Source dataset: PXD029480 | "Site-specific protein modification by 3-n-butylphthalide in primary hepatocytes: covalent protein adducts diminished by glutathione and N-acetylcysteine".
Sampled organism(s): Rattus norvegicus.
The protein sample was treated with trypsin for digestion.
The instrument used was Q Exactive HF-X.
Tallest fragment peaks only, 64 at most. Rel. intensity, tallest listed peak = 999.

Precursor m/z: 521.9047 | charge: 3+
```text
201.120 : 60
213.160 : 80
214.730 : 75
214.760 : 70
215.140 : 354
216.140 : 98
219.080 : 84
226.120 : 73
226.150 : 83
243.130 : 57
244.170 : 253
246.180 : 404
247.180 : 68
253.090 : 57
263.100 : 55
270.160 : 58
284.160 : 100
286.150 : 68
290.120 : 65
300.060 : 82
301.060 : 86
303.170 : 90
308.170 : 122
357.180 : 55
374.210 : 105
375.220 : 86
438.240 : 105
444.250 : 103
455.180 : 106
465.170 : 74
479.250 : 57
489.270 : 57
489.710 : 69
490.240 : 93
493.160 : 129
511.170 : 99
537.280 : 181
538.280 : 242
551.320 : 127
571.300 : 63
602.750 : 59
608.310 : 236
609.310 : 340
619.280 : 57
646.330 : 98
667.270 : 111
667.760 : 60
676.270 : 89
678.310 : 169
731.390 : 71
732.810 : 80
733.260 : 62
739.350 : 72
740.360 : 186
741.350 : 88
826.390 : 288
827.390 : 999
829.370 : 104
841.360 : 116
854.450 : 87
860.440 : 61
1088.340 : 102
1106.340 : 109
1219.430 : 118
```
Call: VLEEDHYGMEDVK [75%]
Ions assigned:
```text
201.120 : 60 "?"
213.160 : 80 "b2"
214.730 : 75 "?"
214.760 : 70 "?"
215.140 : 354 "?"
216.140 : 98 "?"
219.080 : 84 "?"
226.120 : 73 "?"
226.150 : 83 "?"
243.130 : 57 "?"
244.170 : 253 "?"
246.180 : 404 "y2"
247.180 : 68 "?"
253.090 : 57 "?"
263.100 : 55 "?"
270.160 : 58 "?"
284.160 : 100 "?"
286.150 : 68 "?"
290.120 : 65 "?"
300.060 : 82 "?"
301.060 : 86 "?"
303.170 : 90 "?"
308.170 : 122 "?"
357.180 : 55 "?"
374.210 : 105 "?"
375.220 : 86 "?"
438.240 : 105 "?"
444.250 : 103 "?"
455.180 : 106 "?"
465.170 : 74 "?"
479.250 : 57 "?"
489.270 : 57 "?"
489.710 : 69 "y8++"
490.240 : 93 "y4"
493.160 : 129 "?"
511.170 : 99 "?"
537.280 : 181 "?"
538.280 : 242 "?"
551.320 : 127 "?"
571.300 : 63 "?"
602.750 : 59 "y10-H2O++"
608.310 : 236 "?"
609.310 : 340 "?"
619.280 : 57 "?"
646.330 : 98 "?"
667.270 : 111 "y11-H2O++"
667.760 : 60 "y11-NH3++"
676.270 : 89 "y11++"
678.310 : 169 "y6"
731.390 : 71 "?"
732.810 : 80 "y12++"
733.260 : 62 "?"
739.350 : 72 "?"
740.360 : 186 "?"
741.350 : 88 "?"
826.390 : 288 "?"
827.390 : 999 "?"
829.370 : 104 "?"
841.360 : 116 "y7"
854.450 : 87 "?"
860.440 : 61 "?"
1088.340 : 102 "?"
1106.340 : 109 "?"
1219.430 : 118 "?"
```